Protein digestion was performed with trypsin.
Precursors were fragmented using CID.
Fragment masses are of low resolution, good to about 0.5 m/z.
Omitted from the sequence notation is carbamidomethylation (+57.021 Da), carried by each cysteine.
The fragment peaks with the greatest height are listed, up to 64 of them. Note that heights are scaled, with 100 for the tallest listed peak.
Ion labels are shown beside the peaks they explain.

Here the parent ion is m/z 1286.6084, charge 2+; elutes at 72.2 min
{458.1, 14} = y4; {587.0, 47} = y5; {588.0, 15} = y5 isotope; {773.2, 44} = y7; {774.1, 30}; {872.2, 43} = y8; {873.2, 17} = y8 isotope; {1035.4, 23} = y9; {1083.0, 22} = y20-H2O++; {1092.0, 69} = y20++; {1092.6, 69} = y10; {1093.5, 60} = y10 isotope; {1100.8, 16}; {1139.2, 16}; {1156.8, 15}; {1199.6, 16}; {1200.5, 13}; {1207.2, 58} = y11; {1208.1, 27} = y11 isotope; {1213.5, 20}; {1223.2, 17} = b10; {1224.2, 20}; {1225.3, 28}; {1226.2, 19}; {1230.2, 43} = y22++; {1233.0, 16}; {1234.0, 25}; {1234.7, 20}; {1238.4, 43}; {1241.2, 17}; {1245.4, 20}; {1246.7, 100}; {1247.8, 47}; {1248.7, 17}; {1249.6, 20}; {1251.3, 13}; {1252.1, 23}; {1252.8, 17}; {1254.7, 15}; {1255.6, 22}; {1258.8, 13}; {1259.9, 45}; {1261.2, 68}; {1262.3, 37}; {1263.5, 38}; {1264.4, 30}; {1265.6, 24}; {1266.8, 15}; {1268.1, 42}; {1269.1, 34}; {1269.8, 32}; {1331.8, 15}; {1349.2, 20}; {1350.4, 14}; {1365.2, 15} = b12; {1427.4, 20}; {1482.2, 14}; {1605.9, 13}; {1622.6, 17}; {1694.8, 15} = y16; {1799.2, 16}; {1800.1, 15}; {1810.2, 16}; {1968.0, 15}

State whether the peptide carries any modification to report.
Nope.

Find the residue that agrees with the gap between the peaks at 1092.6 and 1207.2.
It works out to 114.6, which fits aspartate (D) (residue mass 115.0).

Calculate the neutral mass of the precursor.
Neutral mass = 2 × (m/z − 1.00728) = 2571.202 Da.

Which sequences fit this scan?
1. LFEPIYDETDAADGYVSVEVSPR: confident